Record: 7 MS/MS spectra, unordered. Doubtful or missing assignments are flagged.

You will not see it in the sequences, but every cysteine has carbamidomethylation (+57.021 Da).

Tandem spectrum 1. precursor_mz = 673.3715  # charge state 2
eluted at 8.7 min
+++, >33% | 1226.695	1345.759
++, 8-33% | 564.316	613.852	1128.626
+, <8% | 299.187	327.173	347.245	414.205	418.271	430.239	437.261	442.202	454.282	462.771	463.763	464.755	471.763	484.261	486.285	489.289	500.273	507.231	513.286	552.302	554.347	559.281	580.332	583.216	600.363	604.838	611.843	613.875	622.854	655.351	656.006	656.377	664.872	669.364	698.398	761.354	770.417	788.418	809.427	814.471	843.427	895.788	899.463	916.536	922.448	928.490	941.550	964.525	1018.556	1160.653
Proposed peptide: unassigned
Observed mass: 1344.728 Da

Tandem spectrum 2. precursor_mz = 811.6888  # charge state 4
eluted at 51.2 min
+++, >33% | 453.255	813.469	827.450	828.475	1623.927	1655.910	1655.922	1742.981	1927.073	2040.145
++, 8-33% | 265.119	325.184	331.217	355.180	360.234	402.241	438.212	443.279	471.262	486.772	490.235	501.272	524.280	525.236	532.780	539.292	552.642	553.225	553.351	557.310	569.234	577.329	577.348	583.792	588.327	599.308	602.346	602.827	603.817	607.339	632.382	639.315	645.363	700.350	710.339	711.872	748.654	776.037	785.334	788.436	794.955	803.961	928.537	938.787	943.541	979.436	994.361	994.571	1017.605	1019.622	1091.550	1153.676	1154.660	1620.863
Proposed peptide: no confident match
Observed mass: 3242.726 Da

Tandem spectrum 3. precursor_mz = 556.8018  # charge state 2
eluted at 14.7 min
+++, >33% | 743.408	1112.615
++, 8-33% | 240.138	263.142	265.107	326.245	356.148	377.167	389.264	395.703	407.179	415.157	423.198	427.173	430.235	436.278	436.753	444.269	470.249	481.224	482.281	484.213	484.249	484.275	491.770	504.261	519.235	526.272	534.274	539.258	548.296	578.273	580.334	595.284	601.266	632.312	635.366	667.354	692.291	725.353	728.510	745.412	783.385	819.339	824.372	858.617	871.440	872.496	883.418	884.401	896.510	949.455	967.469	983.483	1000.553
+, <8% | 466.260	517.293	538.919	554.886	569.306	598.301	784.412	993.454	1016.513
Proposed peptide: no reliable match
Observed mass: 1111.589 Da

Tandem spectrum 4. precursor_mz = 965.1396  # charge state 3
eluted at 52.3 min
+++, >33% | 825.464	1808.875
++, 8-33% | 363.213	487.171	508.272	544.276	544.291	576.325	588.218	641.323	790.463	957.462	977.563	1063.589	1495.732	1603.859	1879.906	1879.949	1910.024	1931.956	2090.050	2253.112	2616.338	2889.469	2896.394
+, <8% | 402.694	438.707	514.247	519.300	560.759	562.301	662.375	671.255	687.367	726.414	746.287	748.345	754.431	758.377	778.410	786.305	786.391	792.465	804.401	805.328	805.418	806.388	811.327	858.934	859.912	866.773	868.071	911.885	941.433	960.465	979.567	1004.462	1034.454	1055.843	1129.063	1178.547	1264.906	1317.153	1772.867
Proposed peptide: unknown
Observed mass: 2892.397 Da

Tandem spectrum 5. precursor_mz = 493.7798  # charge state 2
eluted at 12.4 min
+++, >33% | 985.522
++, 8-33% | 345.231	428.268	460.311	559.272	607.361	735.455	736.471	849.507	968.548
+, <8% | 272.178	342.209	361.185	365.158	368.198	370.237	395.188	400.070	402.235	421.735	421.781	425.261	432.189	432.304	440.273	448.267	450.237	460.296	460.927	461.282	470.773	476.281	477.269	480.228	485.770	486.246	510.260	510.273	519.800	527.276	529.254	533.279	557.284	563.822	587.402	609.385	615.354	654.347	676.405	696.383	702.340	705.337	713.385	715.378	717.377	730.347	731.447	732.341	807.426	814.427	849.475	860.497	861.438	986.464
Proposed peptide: HNKFAITR, probability 75%
Observed mass: 985.545 Da
Matched peaks: y4+ (460.296), y5+ (607.361), y6+ (735.455), y7+ (849.507), y7++ (425.261), b4+ (527.276), b4-NH3+ (510.260)

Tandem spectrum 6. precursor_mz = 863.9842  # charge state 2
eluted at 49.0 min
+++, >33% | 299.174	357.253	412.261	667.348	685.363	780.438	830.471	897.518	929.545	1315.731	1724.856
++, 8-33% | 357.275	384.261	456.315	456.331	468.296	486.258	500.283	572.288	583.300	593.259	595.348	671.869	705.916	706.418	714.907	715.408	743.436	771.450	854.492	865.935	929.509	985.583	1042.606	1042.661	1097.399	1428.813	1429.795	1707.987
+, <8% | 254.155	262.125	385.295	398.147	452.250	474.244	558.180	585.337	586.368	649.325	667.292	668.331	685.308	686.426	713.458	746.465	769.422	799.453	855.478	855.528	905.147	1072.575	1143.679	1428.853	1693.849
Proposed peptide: no confident match
Observed mass: 1725.954 Da

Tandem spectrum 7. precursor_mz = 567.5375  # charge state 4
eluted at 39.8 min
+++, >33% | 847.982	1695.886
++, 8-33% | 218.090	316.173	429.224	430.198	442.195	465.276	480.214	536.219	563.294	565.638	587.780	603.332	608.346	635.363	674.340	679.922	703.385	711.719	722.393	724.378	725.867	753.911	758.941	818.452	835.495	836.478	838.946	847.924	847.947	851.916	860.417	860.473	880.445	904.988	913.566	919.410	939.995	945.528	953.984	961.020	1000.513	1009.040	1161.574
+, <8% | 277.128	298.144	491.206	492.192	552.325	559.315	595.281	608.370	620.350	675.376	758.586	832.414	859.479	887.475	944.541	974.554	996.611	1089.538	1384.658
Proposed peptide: not identified
Observed mass: 2266.121 Da

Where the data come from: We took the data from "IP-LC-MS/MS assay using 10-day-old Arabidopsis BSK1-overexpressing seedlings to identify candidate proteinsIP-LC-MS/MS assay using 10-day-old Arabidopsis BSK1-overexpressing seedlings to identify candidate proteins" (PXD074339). The sample analysed here came from Arabidopsis thaliana. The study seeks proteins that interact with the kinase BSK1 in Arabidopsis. The sample: material: seedlings; time: 10 days; extract: anti-GFP immunoprecipitation. The digesting enzyme was trypsin. The peptide ions were fragmented by CID; the mass spectrometer was timsTOF Pro.